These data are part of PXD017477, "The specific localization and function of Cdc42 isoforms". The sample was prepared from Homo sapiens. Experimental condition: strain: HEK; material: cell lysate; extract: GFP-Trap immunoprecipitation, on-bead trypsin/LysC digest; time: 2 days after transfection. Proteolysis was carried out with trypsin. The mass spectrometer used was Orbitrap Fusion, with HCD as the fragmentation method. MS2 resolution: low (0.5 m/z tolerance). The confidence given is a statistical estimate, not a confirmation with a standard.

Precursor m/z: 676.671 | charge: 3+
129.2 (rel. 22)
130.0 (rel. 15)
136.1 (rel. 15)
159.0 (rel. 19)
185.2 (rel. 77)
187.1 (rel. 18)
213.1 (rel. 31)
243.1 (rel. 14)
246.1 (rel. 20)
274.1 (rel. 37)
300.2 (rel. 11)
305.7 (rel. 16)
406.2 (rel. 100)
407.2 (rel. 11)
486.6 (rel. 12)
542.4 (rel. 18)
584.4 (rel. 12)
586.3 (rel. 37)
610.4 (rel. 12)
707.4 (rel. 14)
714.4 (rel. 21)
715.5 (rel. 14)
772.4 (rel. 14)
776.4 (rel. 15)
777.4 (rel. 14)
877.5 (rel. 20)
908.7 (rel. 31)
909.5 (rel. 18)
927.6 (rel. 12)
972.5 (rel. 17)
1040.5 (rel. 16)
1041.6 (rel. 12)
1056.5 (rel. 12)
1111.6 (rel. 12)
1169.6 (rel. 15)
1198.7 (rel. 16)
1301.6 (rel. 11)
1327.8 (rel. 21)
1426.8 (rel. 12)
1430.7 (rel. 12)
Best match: IVSWLEMEYGLSEKESK - secure
Calculated monoisotopic mass: 2026.9921 Da
Share of listed intensity explained: 37%
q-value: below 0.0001
Protein match: Peptidyl-prolyl cis-trans isomerase FKBP5 (FKBP5, Q13451)
Species: Homo sapiens
Order taken from the database: I1-V2, W4-M7, G10-L11, S12-E13, K14-K17
Explained peaks: [(129.2, "y1-H2O"), (136.1, "immonium Y"), (159.0, "immonium W"), (185.2, "a2"), (213.1, "b2"), (246.1, "y4^2"), (300.2, "b3"), (707.4, "y6"), (877.5, "y8"), (908.7, "y15^2"), (1040.5, "y9"), (1041.6, "y9 M+1"), (1169.6, "y10")]